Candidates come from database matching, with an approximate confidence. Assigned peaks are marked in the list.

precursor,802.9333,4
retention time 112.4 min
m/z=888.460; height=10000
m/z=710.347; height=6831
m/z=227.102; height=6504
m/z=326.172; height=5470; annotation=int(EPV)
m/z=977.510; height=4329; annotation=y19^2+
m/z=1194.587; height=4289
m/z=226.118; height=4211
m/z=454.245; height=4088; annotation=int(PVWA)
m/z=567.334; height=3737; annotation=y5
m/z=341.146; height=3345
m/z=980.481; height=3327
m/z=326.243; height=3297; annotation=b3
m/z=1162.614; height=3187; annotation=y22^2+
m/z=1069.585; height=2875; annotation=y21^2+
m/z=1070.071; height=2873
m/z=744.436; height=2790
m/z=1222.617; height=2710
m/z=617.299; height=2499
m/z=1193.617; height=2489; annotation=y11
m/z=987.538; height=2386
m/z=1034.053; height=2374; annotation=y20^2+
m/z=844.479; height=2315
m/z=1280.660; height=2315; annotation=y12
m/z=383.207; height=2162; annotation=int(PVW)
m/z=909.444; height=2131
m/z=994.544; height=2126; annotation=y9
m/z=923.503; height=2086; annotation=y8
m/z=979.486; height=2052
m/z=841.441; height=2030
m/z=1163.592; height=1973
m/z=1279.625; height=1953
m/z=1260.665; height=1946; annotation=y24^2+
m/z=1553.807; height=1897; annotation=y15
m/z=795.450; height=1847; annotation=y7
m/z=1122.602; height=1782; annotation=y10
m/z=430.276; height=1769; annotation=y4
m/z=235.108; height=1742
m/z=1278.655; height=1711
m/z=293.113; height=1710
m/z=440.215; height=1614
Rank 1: IVLAYEPVWAIGTGK[+57.0215]TATSAQAQEVHAALR [65%] / anything else [35%]
Precursor neutral mass: 3207.704 Da

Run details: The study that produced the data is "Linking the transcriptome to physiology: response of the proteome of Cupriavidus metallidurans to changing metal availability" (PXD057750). The sample analysed here came from Cupriavidus metallidurans CH34. The sample: medium: Tris-buffered mineral salt medium with sodium gluconate. Protease for the digest: trypsin. Instrument = Orbitrap Exploris 480; fragmentation = HCD.